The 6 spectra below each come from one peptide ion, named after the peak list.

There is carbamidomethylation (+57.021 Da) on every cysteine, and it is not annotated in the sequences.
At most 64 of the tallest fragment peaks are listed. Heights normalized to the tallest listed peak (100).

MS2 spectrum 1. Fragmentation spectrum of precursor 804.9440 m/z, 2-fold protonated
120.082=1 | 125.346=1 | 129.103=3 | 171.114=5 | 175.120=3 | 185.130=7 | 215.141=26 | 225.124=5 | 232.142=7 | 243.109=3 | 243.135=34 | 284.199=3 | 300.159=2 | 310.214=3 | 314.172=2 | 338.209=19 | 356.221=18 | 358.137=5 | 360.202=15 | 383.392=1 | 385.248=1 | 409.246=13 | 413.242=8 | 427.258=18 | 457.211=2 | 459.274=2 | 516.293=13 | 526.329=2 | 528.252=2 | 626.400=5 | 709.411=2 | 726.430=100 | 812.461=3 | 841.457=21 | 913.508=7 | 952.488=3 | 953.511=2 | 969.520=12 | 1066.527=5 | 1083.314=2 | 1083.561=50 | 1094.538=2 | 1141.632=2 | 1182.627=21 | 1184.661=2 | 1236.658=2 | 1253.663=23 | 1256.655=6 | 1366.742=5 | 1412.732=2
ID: EIIAVNQDPLGVQGR
ID confidence: 0.99
Modified residues: none | Bond coverage: 12 of 14 | Neutral mass: 1607.873 Da | Residues whose order the peaks leave open: E1-I2, P9-L10
Assignments:
120.082=1 (unknown) | 125.346=1 (unknown) | 129.103=3 (unknown) | 171.114=5 (internal-AV) | 175.120=3 (y1+) | 185.130=7 (internal-IA) | 215.141=26 (a2+) | 225.124=5 (b2-H2O+) | 232.142=7 (y2+) | 243.109=3 (internal-NQ) | 243.135=34 (b2+) | 284.199=3 (internal-IAV) | 300.159=2 (unknown) | 310.214=3 (unknown) | 314.172=2 (unknown) | 338.209=19 (b3-H2O+) | 356.221=18 (b3+) | 358.137=5 (internal-NQD) | 360.202=15 (y3+) | 383.392=1 (unknown) | 385.248=1 (unknown) | 409.246=13 (b4-H2O+) | 413.242=8 (unknown) | 427.258=18 (b4+) | 457.211=2 (unknown) | 459.274=2 (y4+) | 516.293=13 (y5+) | 526.329=2 (b5+) | 528.252=2 (unknown) | 626.400=5 (unknown) | 709.411=2 (y7-NH3+) | 726.430=100 (y7+) | 812.461=3 (unknown) | 841.457=21 (y8+) | 913.508=7 (unknown) | 952.488=3 (y9-NH3+) | 953.511=2 (unknown) | 969.520=12 (y9+) | 1066.527=5 (y10-NH3+) | 1083.314=2 (unknown) | 1083.561=50 (y10+) | 1094.538=2 (unknown) | 1141.632=2 (unknown) | 1182.627=21 (y11+) | 1184.661=2 (unknown) | 1236.658=2 (unknown) | 1253.663=23 (y12+) | 1256.655=6 (unknown) | 1366.742=5 (y13+) | 1412.732=2 (unknown)

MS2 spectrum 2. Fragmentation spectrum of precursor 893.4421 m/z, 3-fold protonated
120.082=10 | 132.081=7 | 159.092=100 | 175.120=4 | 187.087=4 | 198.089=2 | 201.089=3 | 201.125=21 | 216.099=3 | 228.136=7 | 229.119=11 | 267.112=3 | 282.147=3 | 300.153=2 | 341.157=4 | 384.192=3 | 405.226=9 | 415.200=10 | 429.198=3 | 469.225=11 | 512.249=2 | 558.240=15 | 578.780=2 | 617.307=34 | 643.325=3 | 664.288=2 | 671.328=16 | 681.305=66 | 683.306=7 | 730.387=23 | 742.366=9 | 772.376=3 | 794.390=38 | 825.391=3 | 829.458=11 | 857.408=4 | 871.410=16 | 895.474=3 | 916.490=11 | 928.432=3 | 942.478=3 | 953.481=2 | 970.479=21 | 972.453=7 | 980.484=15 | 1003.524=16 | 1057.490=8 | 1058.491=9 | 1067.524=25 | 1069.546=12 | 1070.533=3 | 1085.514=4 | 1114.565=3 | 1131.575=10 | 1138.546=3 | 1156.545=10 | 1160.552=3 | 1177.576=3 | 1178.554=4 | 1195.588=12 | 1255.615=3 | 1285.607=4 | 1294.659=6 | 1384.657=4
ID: DIWPTTEEIAEVVQSSVLPDM[+15.9949]FR
ID confidence: 0.99
Modified residues: oxidation on M21 | Bond coverage: 14 of 22 | Neutral mass: 2677.304 Da | Residues whose order the peaks leave open: D1-I2, T5-I9, S16-V17, P19-D20, M21-F22
Assignments:
120.082=10 (immonium F) | 132.081=7 (unknown) | 159.092=100 (immonium W) | 175.120=4 (y1+) | 187.087=4 (unknown) | 198.089=2 (internal-QS-H2O) | 201.089=3 (internal-AE) | 201.125=21 (a2+) | 216.099=3 (internal-QS) | 228.136=7 (internal-VQ) | 229.119=11 (b2+) | 267.112=3 (unknown) | 282.147=3 (unknown) | 300.153=2 (unknown) | 341.157=4 (y5++) | 384.192=3 (unknown) | 405.226=9 (y3-CH4SO+) | 415.200=10 (b3+) | 429.198=3 (internal-PTTE) | 469.225=11 (y3+) | 512.249=2 (b4+) | 558.240=15 (internal-PTTEE) | 578.780=2 (unknown) | 617.307=34 (y5-CH4SO+) | 643.325=3 (unknown) | 664.288=2 (y5-NH3+) | 671.328=16 (internal-PTTEEI) | 681.305=66 (y5+) | 683.306=7 (unknown) | 730.387=23 (y6-CH4SO+) | 742.366=9 (unknown) | 772.376=3 (unknown) | 794.390=38 (y6+) | 825.391=3 (b7-H2O+) | 829.458=11 (y7-CH4SO+) | 857.408=4 (unknown) | 871.410=16 (unknown) | 895.474=3 (unknown) | 916.490=11 (y8-CH4SO+) | 928.432=3 (unknown) | 942.478=3 (unknown) | 953.481=2 (unknown) | 970.479=21 (unknown) | 972.453=7 (unknown) | 980.484=15 (y8+) | 1003.524=16 (y9-CH4SO+) | 1057.490=8 (unknown) | 1058.491=9 (unknown) | 1067.524=25 (y9+) | 1069.546=12 (unknown) | 1070.533=3 (unknown) | 1085.514=4 (b9+) | 1114.565=3 (unknown) | 1131.575=10 (unknown) | 1138.546=3 (b10-H2O+) | 1156.545=10 (b10+) | 1160.552=3 (unknown) | 1177.576=3 (y10-H2O+) | 1178.554=4 (y10-NH3+) | 1195.588=12 (y10+) | 1255.615=3 (unknown) | 1285.607=4 (b11+) | 1294.659=6 (y11+) | 1384.657=4 (b12+)

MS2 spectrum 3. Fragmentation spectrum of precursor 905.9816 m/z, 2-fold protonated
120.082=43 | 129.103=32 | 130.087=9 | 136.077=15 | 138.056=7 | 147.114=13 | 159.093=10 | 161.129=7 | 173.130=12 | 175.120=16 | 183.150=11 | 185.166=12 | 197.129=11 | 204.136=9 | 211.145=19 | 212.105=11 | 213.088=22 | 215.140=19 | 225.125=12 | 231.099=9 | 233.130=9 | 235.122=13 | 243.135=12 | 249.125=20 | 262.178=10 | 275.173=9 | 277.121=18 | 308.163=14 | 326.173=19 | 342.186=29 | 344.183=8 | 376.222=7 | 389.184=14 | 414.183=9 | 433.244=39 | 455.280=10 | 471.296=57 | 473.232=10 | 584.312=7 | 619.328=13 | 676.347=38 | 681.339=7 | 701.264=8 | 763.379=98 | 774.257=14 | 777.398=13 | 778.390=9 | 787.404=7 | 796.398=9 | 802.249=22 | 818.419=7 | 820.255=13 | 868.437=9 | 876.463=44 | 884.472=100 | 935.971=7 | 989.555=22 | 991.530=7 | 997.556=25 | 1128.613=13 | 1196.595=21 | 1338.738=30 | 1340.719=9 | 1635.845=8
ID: ELTEPLMLPGCVPVAGK
ID confidence: 0.99
Modified residues: only the fixed ones | Bond coverage: 9 of 16 | Neutral mass: 1809.949 Da | Residues whose order the peaks leave open: E1-L2, P5-M7, P9-V12, P13-V14
Assignments:
120.082=43 (unknown) | 129.103=32 (y1-H2O+) | 130.087=9 (y1-NH3+) | 136.077=15 (unknown) | 138.056=7 (unknown) | 147.114=13 (y1+) | 159.093=10 (unknown) | 161.129=7 (unknown) | 173.130=12 (unknown) | 175.120=16 (unknown) | 183.150=11 (unknown) | 185.166=12 (unknown) | 197.129=11 (unknown) | 204.136=9 (y2+) | 211.145=19 (unknown) | 212.105=11 (unknown) | 213.088=22 (unknown) | 215.140=19 (a2+) | 225.125=12 (b2-H2O+) | 231.099=9 (unknown) | 233.130=9 (unknown) | 235.122=13 (unknown) | 243.135=12 (b2+) | 249.125=20 (unknown) | 262.178=10 (unknown) | 275.173=9 (y3+) | 277.121=18 (unknown) | 308.163=14 (unknown) | 326.173=19 (b3-H2O+) | 342.186=29 (internal-PLM) | 344.183=8 (b3+) | 376.222=7 (unknown) | 389.184=14 (unknown) | 414.183=9 (internal-PGCV) | 433.244=39 (unknown) | 455.280=10 (unknown) | 471.296=57 (y5+) | 473.232=10 (b4+) | 584.312=7 (unknown) | 619.328=13 (unknown) | 676.347=38 (unknown) | 681.339=7 (unknown) | 701.264=8 (unknown) | 763.379=98 (unknown) | 774.257=14 (unknown) | 777.398=13 (unknown) | 778.390=9 (unknown) | 787.404=7 (unknown) | 796.398=9 (b7-H2O+) | 802.249=22 (unknown) | 818.419=7 (unknown) | 820.255=13 (unknown) | 868.437=9 (unknown) | 876.463=44 (unknown) | 884.472=100 (y9+) | 935.971=7 (unknown) | 989.555=22 (unknown) | 991.530=7 (unknown) | 997.556=25 (y10+) | 1128.613=13 (unknown) | 1196.595=21 (unknown) | 1338.738=30 (y13+) | 1340.719=9 (unknown) | 1635.845=8 (unknown)

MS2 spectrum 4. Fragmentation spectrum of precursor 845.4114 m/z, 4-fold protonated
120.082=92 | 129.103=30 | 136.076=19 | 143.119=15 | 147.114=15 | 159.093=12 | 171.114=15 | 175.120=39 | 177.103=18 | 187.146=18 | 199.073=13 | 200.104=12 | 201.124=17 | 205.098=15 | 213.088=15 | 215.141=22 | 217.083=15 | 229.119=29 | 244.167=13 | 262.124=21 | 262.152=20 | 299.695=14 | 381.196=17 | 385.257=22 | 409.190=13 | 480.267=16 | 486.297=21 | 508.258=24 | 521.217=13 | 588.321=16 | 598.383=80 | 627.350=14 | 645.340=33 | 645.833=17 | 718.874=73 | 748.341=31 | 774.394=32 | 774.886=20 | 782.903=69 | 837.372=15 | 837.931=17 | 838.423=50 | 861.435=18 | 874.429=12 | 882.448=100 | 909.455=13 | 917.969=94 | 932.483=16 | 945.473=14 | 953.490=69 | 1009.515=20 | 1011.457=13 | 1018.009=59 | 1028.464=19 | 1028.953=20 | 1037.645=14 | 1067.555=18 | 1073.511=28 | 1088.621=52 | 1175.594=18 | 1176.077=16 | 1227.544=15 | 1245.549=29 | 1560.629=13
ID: GFGFVTM[+15.9949]SSVSEVEAAAQQFNGYELDGRPLR
ID confidence: 0.99
Modified residues: oxidation on M7 | Bond coverage: 17 of 30 | Neutral mass: 3377.616 Da | Residues whose order the peaks leave open: G1-F2, T6-V10, S11-E12, A17-Q18, G22-D26, G27-R28, P29-L30
Assignments:
120.082=92 (immonium F) | 129.103=30 (unknown) | 136.076=19 (immonium Y) | 143.119=15 (unknown) | 147.114=15 (unknown) | 159.093=12 (unknown) | 171.114=15 (unknown) | 175.120=39 (y1+) | 177.103=18 (a2+) | 187.146=18 (unknown) | 199.073=13 (internal-SE-H2O) | 200.104=12 (internal-AQ) | 201.124=17 (internal-VT) | 205.098=15 (b2+) | 213.088=15 (unknown) | 215.141=22 (unknown) | 217.083=15 (internal-SE) | 229.119=29 (internal-EV) | 244.167=13 (unknown) | 262.124=21 (b3+) | 262.152=20 (unknown) | 299.695=14 (y5++) | 381.196=17 (a4+) | 385.257=22 (y3+) | 409.190=13 (b4+) | 480.267=16 (a5+) | 486.297=21 (unknown) | 508.258=24 (b5+) | 521.217=13 (unknown) | 588.321=16 (y10++) | 598.383=80 (y5+) | 627.350=14 (unknown) | 645.340=33 (y11++) | 645.833=17 (unknown) | 718.874=73 (y12++) | 748.341=31 (unknown) | 774.394=32 (y13-NH3++) | 774.886=20 (unknown) | 782.903=69 (y13++) | 837.372=15 (unknown) | 837.931=17 (y14-H2O++) | 838.423=50 (y14-NH3++) | 861.435=18 (unknown) | 874.429=12 (unknown) | 882.448=100 (y15++) | 909.455=13 (y16-NH3++) | 917.969=94 (y16++) | 932.483=16 (unknown) | 945.473=14 (unknown) | 953.490=69 (y17++) | 1009.515=20 (unknown) | 1011.457=13 (b10-H2O+) | 1018.009=59 (y18++) | 1028.464=19 (unknown) | 1028.953=20 (unknown) | 1037.645=14 (unknown) | 1067.555=18 (y19++) | 1073.511=28 (unknown) | 1088.621=52 (unknown) | 1175.594=18 (y21++) | 1176.077=16 (unknown) | 1227.544=15 (b12-H2O+) | 1245.549=29 (b12+) | 1560.629=13 (unknown)

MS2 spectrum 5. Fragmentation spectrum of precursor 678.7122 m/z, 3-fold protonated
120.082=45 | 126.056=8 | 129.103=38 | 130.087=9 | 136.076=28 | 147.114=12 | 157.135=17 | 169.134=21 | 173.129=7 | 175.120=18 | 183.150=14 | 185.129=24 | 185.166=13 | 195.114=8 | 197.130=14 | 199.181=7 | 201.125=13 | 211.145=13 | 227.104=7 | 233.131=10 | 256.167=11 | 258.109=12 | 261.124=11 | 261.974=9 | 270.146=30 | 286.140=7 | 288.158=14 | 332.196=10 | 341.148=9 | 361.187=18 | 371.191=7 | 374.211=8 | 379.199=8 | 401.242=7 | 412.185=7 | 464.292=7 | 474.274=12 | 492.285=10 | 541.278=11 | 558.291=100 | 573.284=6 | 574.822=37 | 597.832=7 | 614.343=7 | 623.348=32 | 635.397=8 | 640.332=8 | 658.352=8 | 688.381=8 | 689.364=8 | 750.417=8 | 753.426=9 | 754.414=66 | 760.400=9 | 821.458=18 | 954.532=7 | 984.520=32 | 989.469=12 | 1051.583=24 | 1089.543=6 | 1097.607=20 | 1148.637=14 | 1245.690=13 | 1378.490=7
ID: SSLLSSTLPPPSLPVPENAK
ID confidence: 0.99
Modified residues: none | Bond coverage: 10 of 19 | Neutral mass: 2033.115 Da | Residues whose order the peaks leave open: S1-L3, S5-L8, S12-L13, P14-V15, P16-E17, N18-A19
Assignments:
120.082=45 (unknown) | 126.056=8 (unknown) | 129.103=38 (y1-H2O+) | 130.087=9 (y1-NH3+) | 136.076=28 (unknown) | 147.114=12 (y1+) | 157.135=17 (unknown) | 169.134=21 (internal-PV-CO) | 173.129=7 (unknown) | 175.120=18 (unknown) | 183.150=14 (internal-LP-CO) | 185.129=24 (unknown) | 185.166=13 (unknown) | 195.114=8 (internal-PP) | 197.130=14 (internal-PV) | 199.181=7 (unknown) | 201.125=13 (y2-NH3+) | 211.145=13 (internal-LP) | 227.104=7 (internal-PE) | 233.131=10 (unknown) | 256.167=11 (unknown) | 258.109=12 (unknown) | 261.124=11 (unknown) | 261.974=9 (unknown) | 270.146=30 (b3-H2O+) | 286.140=7 (unknown) | 288.158=14 (b3+) | 332.196=10 (y3+) | 341.148=9 (internal-PEN) | 361.187=18 (unknown) | 371.191=7 (unknown) | 374.211=8 (unknown) | 379.199=8 (internal-PPPS) | 401.242=7 (b4+) | 412.185=7 (internal-PENA) | 464.292=7 (unknown) | 474.274=12 (unknown) | 492.285=10 (internal-PPPSL) | 541.278=11 (unknown) | 558.291=100 (y5+) | 573.284=6 (unknown) | 574.822=37 (y11++) | 597.832=7 (unknown) | 614.343=7 (y12-H2O++) | 623.348=32 (y12++) | 635.397=8 (unknown) | 640.332=8 (y6-NH3+) | 658.352=8 (unknown) | 688.381=8 (unknown) | 689.364=8 (unknown) | 750.417=8 (unknown) | 753.426=9 (unknown) | 754.414=66 (y7+) | 760.400=9 (unknown) | 821.458=18 (unknown) | 954.532=7 (y9+) | 984.520=32 (unknown) | 989.469=12 (unknown) | 1051.583=24 (y10+) | 1089.543=6 (unknown) | 1097.607=20 (unknown) | 1148.637=14 (y11+) | 1245.690=13 (y12+) | 1378.490=7 (unknown)

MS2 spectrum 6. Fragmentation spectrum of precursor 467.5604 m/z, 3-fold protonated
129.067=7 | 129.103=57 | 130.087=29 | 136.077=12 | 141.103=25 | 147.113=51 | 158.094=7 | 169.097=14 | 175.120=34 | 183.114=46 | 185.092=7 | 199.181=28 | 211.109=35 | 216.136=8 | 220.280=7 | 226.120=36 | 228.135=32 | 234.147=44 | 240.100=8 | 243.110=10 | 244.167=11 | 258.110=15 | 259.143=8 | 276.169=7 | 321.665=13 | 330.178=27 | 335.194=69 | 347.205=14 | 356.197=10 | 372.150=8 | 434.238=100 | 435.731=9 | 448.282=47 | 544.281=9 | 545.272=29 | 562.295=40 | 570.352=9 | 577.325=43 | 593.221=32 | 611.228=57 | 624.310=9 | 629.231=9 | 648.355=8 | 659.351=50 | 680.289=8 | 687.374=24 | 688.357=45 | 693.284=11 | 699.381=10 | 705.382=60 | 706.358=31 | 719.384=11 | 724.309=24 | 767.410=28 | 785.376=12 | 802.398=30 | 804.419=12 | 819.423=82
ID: ETCHTLPQSATR
ID confidence: 0.99
Modified residues: only the fixed ones | Bond coverage: 7 of 11 | Neutral mass: 1399.659 Da | Residues whose order the peaks leave open: E1-T5
Assignments:
129.067=7 (unknown) | 129.103=57 (unknown) | 130.087=29 (unknown) | 136.077=12 (unknown) | 141.103=25 (unknown) | 147.113=51 (unknown) | 158.094=7 (y1-NH3+) | 169.097=14 (unknown) | 175.120=34 (y1+) | 183.114=46 (unknown) | 185.092=7 (unknown) | 199.181=28 (unknown) | 211.109=35 (unknown) | 216.136=8 (unknown) | 220.280=7 (unknown) | 226.120=36 (unknown) | 228.135=32 (unknown) | 234.147=44 (unknown) | 240.100=8 (unknown) | 243.110=10 (unknown) | 244.167=11 (unknown) | 258.110=15 (unknown) | 259.143=8 (y2-NH3+) | 276.169=7 (y2+) | 321.665=13 (y6-NH3++) | 330.178=27 (y6++) | 335.194=69 (unknown) | 347.205=14 (y3+) | 356.197=10 (unknown) | 372.150=8 (unknown) | 434.238=100 (y4+) | 435.731=9 (unknown) | 448.282=47 (unknown) | 544.281=9 (y5-H2O+) | 545.272=29 (y5-NH3+) | 562.295=40 (y5+) | 570.352=9 (unknown) | 577.325=43 (unknown) | 593.221=32 (unknown) | 611.228=57 (b5-H2O+) | 624.310=9 (unknown) | 629.231=9 (b5+) | 648.355=8 (unknown) | 659.351=50 (y6+) | 680.289=8 (unknown) | 687.374=24 (unknown) | 688.357=45 (unknown) | 693.284=11 (unknown) | 699.381=10 (unknown) | 705.382=60 (unknown) | 706.358=31 (unknown) | 719.384=11 (unknown) | 724.309=24 (b6-H2O+) | 767.410=28 (unknown) | 785.376=12 (unknown) | 802.398=30 (unknown) | 804.419=12 (unknown) | 819.423=82 (unknown)

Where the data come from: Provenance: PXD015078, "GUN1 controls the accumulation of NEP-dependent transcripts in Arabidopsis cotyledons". The sample was sourced from Arabidopsis thaliana. For digestion, trypsin was used. MS instrument: Q Exactive.